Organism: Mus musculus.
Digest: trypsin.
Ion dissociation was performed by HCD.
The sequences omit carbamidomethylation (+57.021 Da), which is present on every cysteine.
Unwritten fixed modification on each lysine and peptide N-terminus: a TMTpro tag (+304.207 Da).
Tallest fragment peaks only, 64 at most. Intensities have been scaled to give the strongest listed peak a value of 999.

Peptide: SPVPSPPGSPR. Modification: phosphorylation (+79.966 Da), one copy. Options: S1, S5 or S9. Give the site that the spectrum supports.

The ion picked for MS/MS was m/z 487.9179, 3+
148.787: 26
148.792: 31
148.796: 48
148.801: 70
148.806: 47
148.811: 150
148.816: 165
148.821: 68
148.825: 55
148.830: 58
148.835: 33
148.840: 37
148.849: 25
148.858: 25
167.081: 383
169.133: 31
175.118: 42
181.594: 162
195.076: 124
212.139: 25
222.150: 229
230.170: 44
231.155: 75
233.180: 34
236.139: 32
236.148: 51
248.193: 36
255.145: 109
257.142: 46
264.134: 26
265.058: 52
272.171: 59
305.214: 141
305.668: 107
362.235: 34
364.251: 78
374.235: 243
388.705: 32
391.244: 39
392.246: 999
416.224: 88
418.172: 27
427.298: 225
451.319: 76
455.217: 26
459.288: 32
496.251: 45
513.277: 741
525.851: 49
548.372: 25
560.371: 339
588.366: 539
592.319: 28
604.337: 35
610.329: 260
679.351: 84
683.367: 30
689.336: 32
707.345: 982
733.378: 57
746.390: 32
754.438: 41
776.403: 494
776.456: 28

A modification at S5 accounts for b(1) at 392.246 and b(3) at 588.366, whereas one at S1 does not. The assignment to S5 agrees with y(6)^2+ at 305.668, y(5) at 513.277 and y(6) at 610.329, while the assignment to S9 does not. S5 is the modified position, so the peptide reads SPVPS[Phospho]PPGSPR.

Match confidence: near certain, 99%
Assignments: y(1) (175.12) | y(2) (272.17) | y(4) (416.22) | y(5) (513.28) | y(5)^2+ (257.14) | y(6) (610.33) | y(6)^2+ (305.67) | b(1) (392.25) | b(3) (588.37) | y(2)-NH3 (255.15) | y(5)-NH3 (496.25) | y(6)-H2O (592.32) | y(7)-H3PO4 (679.35) | y(8)-H3PO4 (776.40) | y(8)-H3PO4^2+ (388.71) | b(5)-H3PO4 (754.44) | a(1) (364.25) | a(3) (560.37) | int PS[Phospho] (265.06) | cleaved tag (305.21)